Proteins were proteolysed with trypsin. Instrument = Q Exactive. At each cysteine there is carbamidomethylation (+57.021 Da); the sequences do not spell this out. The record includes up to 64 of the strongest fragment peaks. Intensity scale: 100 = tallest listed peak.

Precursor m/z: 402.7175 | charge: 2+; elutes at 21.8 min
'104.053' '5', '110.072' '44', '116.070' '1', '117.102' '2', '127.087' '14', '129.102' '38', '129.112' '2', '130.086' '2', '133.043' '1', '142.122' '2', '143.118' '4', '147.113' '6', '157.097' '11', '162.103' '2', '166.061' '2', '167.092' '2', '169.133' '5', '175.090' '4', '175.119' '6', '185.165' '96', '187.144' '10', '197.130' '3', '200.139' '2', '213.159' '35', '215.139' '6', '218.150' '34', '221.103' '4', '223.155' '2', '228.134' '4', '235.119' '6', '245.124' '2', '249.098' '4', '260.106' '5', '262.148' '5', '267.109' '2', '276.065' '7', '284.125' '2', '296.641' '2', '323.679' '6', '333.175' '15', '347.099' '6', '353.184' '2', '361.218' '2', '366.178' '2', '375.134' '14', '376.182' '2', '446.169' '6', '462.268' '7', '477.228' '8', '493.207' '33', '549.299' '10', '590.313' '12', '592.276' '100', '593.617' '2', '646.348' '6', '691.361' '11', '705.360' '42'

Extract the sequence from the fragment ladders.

Precursor record: m/z 402.7175 | charge 2+ | neutral mass 803.420 Da.

The y ladder begins at 19.018 (water plus a proton) and is read from the C-terminus:
y1 147.113: +128.095 = K
y2 218.150: +71.037 = A
y3 333.175: +115.025 = D
y4 493.207: +160.032 = C(+57.02)
y5 592.276: +99.069 = V
y6 705.360: +113.084 = L/I
How far from the last y ion to MH+? 99.07 = V

Matched peptide: VLVCDAK. Calculated mass: 803.421 Da. The steps do not tell L from I, so the letters chosen there are not shown by the ladders.

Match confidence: very high
Assignments: y1+ (147.113) | y2+ (218.150) | y3+ (333.175) | y4+ (493.207) | y5+ (592.276) | y5++ (296.641) | y6+ (705.360) | y6++ (353.184) | b2+ (213.159) | y1-H2O+ (129.102) | y1-NH3+ (130.086) | y2-H2O+ (200.139) | a2+ (185.165) | internal VC (260.106) | internal CD (276.065) | internal CDA (347.099) | internal VCD (375.134) | internal VCDA (446.169) | immonium C(cam) (133.043)